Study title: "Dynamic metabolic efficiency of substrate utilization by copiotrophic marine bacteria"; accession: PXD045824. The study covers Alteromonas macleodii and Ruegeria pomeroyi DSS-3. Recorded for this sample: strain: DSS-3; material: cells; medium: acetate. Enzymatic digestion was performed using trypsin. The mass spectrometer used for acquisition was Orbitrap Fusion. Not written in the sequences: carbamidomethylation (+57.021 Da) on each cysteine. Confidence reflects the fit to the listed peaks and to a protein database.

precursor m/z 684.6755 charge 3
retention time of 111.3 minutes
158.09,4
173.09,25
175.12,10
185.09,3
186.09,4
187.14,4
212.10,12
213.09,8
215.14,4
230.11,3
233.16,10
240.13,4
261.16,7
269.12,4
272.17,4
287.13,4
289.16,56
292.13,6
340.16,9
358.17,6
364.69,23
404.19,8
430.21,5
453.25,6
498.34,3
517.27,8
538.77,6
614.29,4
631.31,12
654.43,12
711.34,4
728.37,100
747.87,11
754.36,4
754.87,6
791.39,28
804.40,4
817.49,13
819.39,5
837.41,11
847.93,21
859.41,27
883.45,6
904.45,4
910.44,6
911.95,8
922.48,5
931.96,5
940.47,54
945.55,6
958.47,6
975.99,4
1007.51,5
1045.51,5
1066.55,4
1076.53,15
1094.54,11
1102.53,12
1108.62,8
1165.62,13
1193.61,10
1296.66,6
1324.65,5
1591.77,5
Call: unknown
Neutral mass: 2051.005 Da